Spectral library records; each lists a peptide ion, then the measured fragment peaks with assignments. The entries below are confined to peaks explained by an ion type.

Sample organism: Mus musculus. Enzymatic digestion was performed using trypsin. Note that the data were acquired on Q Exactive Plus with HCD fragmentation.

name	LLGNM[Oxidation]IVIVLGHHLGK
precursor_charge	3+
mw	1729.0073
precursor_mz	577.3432
# peak_mz;Relative intensity;Annotation
129.102;0.21;y1-H2O
130.086;0.12;y1-NH3
147.113;0.14;y1
199.180;1.00;a2
204.134;0.15;y2
227.176;0.18;b2
317.218;0.04;y3
319.107;0.42;int. GNM[Oxidation]
360.196;0.04;int. M[Oxidation]IV
436.266;0.05;y4-H2O
445.231;0.13;int. LGHH
454.280;0.22;y4
591.330;0.05;y5
648.356;0.43;y6
757.427;0.12;b7
761.441;0.40;y7
860.516;0.33;y8
973.593;0.48;y9
1072.664;0.44;y10
1185.750;0.13;y11
//
Posterior probability: 0.99

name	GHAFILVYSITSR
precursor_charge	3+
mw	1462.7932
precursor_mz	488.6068
# peak_mz;Relative intensity;Annotation
110.071;0.18;imm H
120.081;0.91;imm F
136.076;1.00;imm Y
158.092;0.03;y1-NH3
167.092;0.03;a2
171.076;0.07;int. TS-H2O
173.128;0.20;int. SI-CO
175.119;0.24;y1
189.087;0.02;int. TS
195.088;0.12;b2
199.180;0.07;int. IL-CO
201.123;0.16;int. SI
209.103;0.03;int. HA
219.112;0.03;int. AF
223.107;0.10;int. YS-CO
227.174;0.02;int. IL
233.092;0.02;int. YS-H2O
245.127;0.07;y2-NH3
251.102;0.03;int. YS
262.150;0.08;y2
266.125;0.15;b3
332.194;0.03;int. AFI
346.173;0.10;y3-NH3
363.198;0.31;y3
413.191;0.21;b4
476.283;0.30;y4
498.280;0.09;a5
526.277;0.40;b5
545.299;0.07;y5-H2O
563.315;0.66;y5
611.365;0.11;a6
639.362;0.45;b6
708.366;0.09;y6-H2O
726.377;0.61;y6
738.424;0.19;b7
807.436;0.03;y7-H2O
825.443;0.08;y7
//
Posterior probability: 0.99

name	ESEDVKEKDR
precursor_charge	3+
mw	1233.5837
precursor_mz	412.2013
# peak_mz;Relative intensity;Annotation
102.055;0.87;a1
112.087;0.06;imm R-NH3
158.093;0.07;y1-NH3
175.119;1.00;y1
199.072;0.51;b2-H2O
217.083;0.10;b2
290.146;0.23;y2
332.108;0.07;int. SED
338.193;0.23;y5 2+
387.728;0.30;y6 2+
418.240;0.22;y3
445.240;0.22;y7 2+
500.756;0.22;y8-H2O 2+
501.249;0.10;y8-NH3 2+
547.284;0.74;y4
675.375;0.31;y5
774.448;0.08;y6
//
Posterior probability: 0.99

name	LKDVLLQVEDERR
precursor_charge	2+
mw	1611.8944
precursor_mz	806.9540
# peak_mz;Relative intensity;Annotation
112.087;0.08;imm R-NH3
175.119;1.00;y1
213.158;0.02;int. VL
215.102;0.05;int. DV
225.157;0.02;b2-NH3
242.185;0.20;b2
286.153;0.03;int. ER
313.210;0.05;y2-H2O
328.187;0.21;int. DVL
331.220;0.55;y2
339.203;0.03;b3-H2O
343.195;0.04;int. KDV
357.212;0.37;b3
428.284;0.11;a4
439.256;0.03;b4-NH3
441.272;0.06;int. DVLL
442.256;0.11;y3-H2O
443.235;0.11;y3-NH3
456.281;0.31;b4
460.262;0.74;y3
522.774;0.04;y8 2+
541.373;0.17;a5
557.280;0.09;y4-H2O
569.365;0.31;b5
575.293;0.18;y4
579.317;0.04;y9 2+
628.850;0.85;y10 2+
677.855;0.03;y11-NH3 2+
682.449;0.28;b6
686.363;0.22;y11 2+
687.312;0.12;y5-NH3
704.332;0.06;y5
750.410;0.05;y12 2+
785.387;0.09;y6-H2O
786.372;0.15;y6-NH3
797.948;0.21;precursor-H2O 2+
798.444;0.53;precursor-NH3 2+
803.398;0.13;y6
810.505;0.15;b7
909.577;0.12;b8
913.451;0.11;y7-H2O
914.434;0.31;y7-NH3
931.461;0.18;y7
1026.536;0.16;y8-H2O
1027.522;0.32;y8-NH3
1038.627;0.09;b9
1044.540;0.17;y8
1139.616;0.05;y9-H2O
1140.604;0.30;y9-NH3
1153.648;0.34;b10
1157.623;0.10;y9
1239.675;0.06;y10-NH3
1282.678;0.17;b11
1354.702;0.25;y11-NH3
1371.716;0.06;y11
1438.785;0.25;b12
//
Posterior probability: 0.99

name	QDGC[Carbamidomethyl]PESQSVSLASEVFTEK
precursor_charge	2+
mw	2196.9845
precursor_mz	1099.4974
# peak_mz;Relative intensity;Annotation
199.108;0.18;int. PE-CO
226.082;0.07;b2-H2O
227.066;0.09;b2-NH3
227.102;0.62;int. PE
244.092;0.20;b2
258.145;0.10;y2-H2O
276.155;0.11;y2
283.103;0.37;b3-H2O
284.087;0.06;b3-NH3
296.123;0.13;int. PES-H2O
301.114;0.48;b3
314.134;0.28;int. PES
333.086;0.07;int. DGC[Carbamidomethyl]
377.203;0.40;y3
387.134;0.03;int. C[Carbamidomethyl]PE
433.149;0.24;a4
442.194;0.31;int. PESQ
443.135;0.27;b4-H2O
444.116;0.36;b4-NH3
461.144;0.44;b4
506.262;0.07;y4-H2O
524.271;0.62;y4
529.226;0.10;int. PESQS
623.339;0.36;y5
628.296;0.03;int. PESQSV
669.228;0.05;b6-H2O
670.215;0.18;b6-NH3
687.240;0.08;b6
752.386;0.14;y6
757.246;0.08;b7-NH3
839.413;0.53;y7
860.425;0.06;y16-H2O 2+
869.430;0.10;y16 2+
884.318;0.03;b8-H2O
910.451;0.54;y8
971.357;0.06;b9-H2O
972.340;0.09;b9-NH3
1023.534;0.27;y9
1070.430;0.03;b10-H2O
1090.489;0.14;precursor-H2O 2+
1092.560;0.06;y10-H2O
1110.567;1.00;y10
1209.632;0.37;y11
1278.657;0.08;y12-H2O
1296.671;0.65;y12
1407.707;0.14;y13-NH3
1424.727;0.25;y13
1493.738;0.06;y14-H2O
1494.743;0.07;y14-NH3
1511.759;0.54;y14
1557.660;0.03;b15-H2O
1640.813;0.08;y15
1720.839;0.12;y16-NH3
1737.859;0.91;y16
1954.891;0.03;y18
1955.906;0.06;y18 isotope
//
Posterior probability: 0.99